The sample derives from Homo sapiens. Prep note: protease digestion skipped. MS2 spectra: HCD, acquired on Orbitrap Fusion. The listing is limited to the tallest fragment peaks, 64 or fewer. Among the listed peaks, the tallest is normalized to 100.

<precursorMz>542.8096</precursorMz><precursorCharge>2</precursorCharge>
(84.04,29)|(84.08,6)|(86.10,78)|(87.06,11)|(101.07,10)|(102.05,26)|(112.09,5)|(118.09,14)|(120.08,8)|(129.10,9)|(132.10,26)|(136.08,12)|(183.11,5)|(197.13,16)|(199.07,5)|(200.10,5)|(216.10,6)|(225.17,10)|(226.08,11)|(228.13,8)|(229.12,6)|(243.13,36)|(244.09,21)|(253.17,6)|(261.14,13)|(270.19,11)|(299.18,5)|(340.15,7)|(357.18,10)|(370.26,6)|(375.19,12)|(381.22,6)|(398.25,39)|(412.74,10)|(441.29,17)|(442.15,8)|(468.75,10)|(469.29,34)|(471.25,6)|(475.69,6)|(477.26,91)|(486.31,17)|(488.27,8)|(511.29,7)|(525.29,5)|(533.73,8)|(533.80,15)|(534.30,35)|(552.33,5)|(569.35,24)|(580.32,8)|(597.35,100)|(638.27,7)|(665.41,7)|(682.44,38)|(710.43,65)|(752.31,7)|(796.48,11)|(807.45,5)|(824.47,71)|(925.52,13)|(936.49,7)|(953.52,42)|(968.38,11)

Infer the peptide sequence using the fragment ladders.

In neutral form, the 2+ precursor at m/z 542.8096 has a mass of 1083.605 Da.

y series, read from the C-terminus, beginning at water plus a proton (19.018):
y1 132.10: +113.08 = L/I
y2 261.14: +129.04 = E
y3 375.19: +114.05 = N
y4 488.27: +113.08 = L/I
Between the last y ion and the whole peptide (MH+): 596.34 = a stretch that the mass alone does not identify

b series, read from the N-terminus, beginning at a proton (1.007):
b2 270.19: +269.18 = a gap (could be L/I + R, in either order)
b3 398.25: +128.06 = Q
b4 469.29: +71.04 = A
b5 597.35: +128.06 = Q
b6 710.43: +113.08 = L/I
b7 824.47: +114.04 = N
b8 953.52: +129.05 = E
Gap between the last b ion and the whole peptide (MH+, less water): 113.08 = L/I

Sequence with mass gaps: <gap 269.18>QAQLNEL. Any L could be I.

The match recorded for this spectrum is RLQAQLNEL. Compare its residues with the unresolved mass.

RL accounts for the 269.18 gap (calc. 269.185).
Total: 1083.604 Da calculated, 1083.605 Da from the precursor.

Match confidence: 99%
What each peak is:
132.10	y1
261.14	y2
375.19	y3
488.27	y4
270.19	b2
398.25	b3
469.29	b4
597.35	b5
299.18	b5++
710.43	b6
824.47	b7
412.74	b7++
953.52	b8
477.26	b8++
243.13	y2-H2O
357.18	y3-H2O
471.25	y4-NH3
253.17	b2-NH3
381.22	b3-NH3
580.32	b5-NH3
807.45	b7-NH3
936.49	b8-NH3
468.75	b8-NH3++
370.26	a3
441.29	a4
569.35	a5
682.44	a6
796.48	a7
925.52	a8
533.80	parent-H2O++
534.30	parent-NH3++
200.10	internal QA
216.10	internal NE-CO
226.08	internal NE-H2O
228.13	internal LN
244.09	internal NE
84.04	imm. E-H2O
86.10	imm. L/I
87.06	imm. N
101.07	imm. Q
102.05	imm. E
112.09	imm. R-NH3
Probable second peptide in the scan: YMM[Oxidation]PVNSEV, charge 2, m/z 543.24; its peaks: y1 118.09, b3 442.15, b5 638.27, b6 752.31, b8 968.38